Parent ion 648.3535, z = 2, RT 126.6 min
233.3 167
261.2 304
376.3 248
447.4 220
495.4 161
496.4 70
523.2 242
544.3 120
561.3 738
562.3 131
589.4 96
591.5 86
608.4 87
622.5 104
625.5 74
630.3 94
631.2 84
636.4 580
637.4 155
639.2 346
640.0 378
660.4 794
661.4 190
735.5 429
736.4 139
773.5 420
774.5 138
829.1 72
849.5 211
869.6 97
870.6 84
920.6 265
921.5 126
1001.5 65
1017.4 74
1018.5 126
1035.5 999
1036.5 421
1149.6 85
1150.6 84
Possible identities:
  IFDFLVNSVNK, probability 99%
Mods: none; Calculated mass: 1294.6921 Da; Error: +0.2 ppm; Matched intensity: 84%; Bonds covered: 7 of 10; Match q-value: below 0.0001; Measured neutral mass: 1294.692 Da; Residues whose order the peaks leave open: I1-F2, S8-N10
Fragment annotation:
| m/z | ion |
|---|---|
| 447.4 | y4+ |
| 561.3 | y5+ |
| 660.4 | y6+ |
| 773.5 | y7+ |
| 920.6 | y8+ |
| 1035.5 | y9+ |
| 376.3 | b3+ |
| 523.2 | b4+ |
| 636.4 | b5+ |
| 735.5 | b6+ |
| 849.5 | b7+ |
| 1149.6 | b10+ |
| 544.3 | y5-NH3+ |
| 233.3 | a2+ |
| 495.4 | a4+ |
| 608.4 | a5+ |
| 261.2 | y2+ or b2+ |
| 1018.5 | y9-NH3+ or b9-NH3+ |
| 639.2 | prec-H2O++ |
| 562.3 | y5+ isotope |
| 637.4 | b5+ isotope |
| 661.4 | y6+ isotope |
| 736.4 | b6+ isotope |
| 774.5 | y7+ isotope |
| 921.5 | y8+ isotope |
| 1036.5 | y9+ isotope |

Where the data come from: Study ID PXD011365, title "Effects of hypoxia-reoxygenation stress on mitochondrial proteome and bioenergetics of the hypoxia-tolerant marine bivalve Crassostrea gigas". The sample comes from Magallana gigas. Sample details: material: gill mitochondria; extract: phosphoprotein-enriched mitochondrial proteins. The protease here was trypsin. Precursors were fragmented using CID. The fragment scans are low resolution (about ±0.5 m/z).